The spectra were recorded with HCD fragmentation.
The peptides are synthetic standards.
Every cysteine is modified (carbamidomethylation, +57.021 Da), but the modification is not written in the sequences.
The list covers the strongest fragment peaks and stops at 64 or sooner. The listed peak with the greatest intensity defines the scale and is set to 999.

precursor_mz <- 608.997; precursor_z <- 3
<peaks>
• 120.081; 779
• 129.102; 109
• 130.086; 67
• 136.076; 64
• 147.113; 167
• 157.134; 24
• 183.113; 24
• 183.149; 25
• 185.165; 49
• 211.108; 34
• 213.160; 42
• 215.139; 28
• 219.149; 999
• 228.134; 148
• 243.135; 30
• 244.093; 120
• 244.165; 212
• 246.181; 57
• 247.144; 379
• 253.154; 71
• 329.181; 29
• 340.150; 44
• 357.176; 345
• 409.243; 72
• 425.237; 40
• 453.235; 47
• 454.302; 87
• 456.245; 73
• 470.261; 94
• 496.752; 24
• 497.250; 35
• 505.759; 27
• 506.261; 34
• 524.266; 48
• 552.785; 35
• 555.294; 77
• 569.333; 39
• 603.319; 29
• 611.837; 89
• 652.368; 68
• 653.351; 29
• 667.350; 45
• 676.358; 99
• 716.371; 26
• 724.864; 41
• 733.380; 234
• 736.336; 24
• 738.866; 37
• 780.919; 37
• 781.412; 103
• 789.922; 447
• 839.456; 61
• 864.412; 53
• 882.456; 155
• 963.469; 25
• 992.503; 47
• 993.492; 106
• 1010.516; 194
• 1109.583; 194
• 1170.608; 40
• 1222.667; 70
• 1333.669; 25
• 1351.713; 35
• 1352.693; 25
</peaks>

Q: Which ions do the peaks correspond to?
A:
y1+ +K: 147.113
y2+ +V: 246.181
y3+ +Y: 409.243
y4+ +D: 524.266
y5+ +K: 652.368
y6+ +E: 781.412
y7+ +T: 882.456
y8+ +Q: 1010.516
y8++: 505.759
y9+ +V: 1109.583
y9++: 555.294
y10+ +L: 1222.667
y10++: 611.837
y11+ +E: 1351.713
y11++: 676.358
y12++ +N: 733.380
y13++ +L: 789.922
y14++ +V: 839.456
b2+ +FV: 247.144
b5+ +LNE: 603.319
y1-H2O+: 129.102
y1-NH3+: 130.086
y4-H2O+: 506.261
y8-H2O+: 992.503
y8-NH3+: 993.492
y8-H2O++: 496.752
y8-NH3++: 497.250
y11-H2O++: 667.350
y12-NH3++: 724.864
y13-H2O++: 780.919
a2+: 219.149
VL-CO internal: 185.165
VL internal: 213.160
EL-CO internal: 215.139
LN internal: 228.134
EL internal: 243.135
NE internal: 244.093
VQT internal: 329.181
LNE internal: 357.176
VLNE internal: 456.245
LNEL internal: 470.261
imm. F: 120.081
imm. Y: 136.076

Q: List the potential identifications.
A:
1) FVLNELVQTEKDYVK	99%

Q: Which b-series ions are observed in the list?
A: b2 and b5.